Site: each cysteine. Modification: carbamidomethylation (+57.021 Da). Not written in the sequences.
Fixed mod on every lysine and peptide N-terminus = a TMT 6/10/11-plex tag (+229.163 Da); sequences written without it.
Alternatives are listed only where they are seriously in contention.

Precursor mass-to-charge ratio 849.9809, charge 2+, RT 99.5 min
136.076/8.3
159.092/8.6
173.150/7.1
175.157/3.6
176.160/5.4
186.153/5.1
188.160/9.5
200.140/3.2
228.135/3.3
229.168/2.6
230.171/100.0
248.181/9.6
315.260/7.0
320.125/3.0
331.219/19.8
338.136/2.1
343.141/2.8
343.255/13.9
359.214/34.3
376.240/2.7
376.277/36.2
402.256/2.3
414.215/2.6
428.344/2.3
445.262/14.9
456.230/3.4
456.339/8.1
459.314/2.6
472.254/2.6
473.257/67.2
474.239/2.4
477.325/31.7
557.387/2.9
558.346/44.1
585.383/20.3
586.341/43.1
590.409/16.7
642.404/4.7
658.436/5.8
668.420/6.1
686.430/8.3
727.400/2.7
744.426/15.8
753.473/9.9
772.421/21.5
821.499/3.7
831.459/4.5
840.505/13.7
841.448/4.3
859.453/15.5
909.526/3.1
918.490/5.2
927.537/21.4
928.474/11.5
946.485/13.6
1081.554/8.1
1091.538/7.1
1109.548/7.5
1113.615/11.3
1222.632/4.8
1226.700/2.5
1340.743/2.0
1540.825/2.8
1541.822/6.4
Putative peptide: ENLWSSYLTK
Confidence: 99%
Molecular formula: C73[13C]8H125N15[15N]2O22
Mass error: +4.6 ppm
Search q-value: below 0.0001
From protein: Solute carrier family 12 member 5 (Slc12a5, Q91V14)
Taxon: Mus musculus
Observed mass: 1697.947 Da
Order taken from the database: none
Fragment matches:
136.08 imm. Y
159.09 imm. W
200.14 int. NL-28
228.14 int. NL
230.17 intact tag
320.13 int. SSY-18
331.22 a1
338.14 int. SSY
359.21 b1
376.28 y1
414.22 int. NLW
445.26 a2
456.23 b2-17
459.31 y2-18
473.26 b2
474.24 int. LWSS
477.33 y2
558.35 a3
586.34 b3
590.41 y3
744.43 a4
753.47 y4
772.42 b4
831.46 a5
840.51 y5
859.45 b5
909.53 y6-18
918.49 a6
927.54 y6
928.47 b6-18
946.49 b6
1081.55 a7
1091.54 b7-18
1109.55 b7
1113.62 y7
1222.63 b8
1226.70 y8
1340.74 y9

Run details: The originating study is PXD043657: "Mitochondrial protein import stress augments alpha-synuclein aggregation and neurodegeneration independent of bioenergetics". Sample: Mus musculus. Sample conditions: material: spinal cord, Triton X-100 insoluble fraction; extract: 0.5% Triton X-100 insoluble fraction. Proteolysis: trypsin. Spectra were acquired on Orbitrap Fusion Lumos.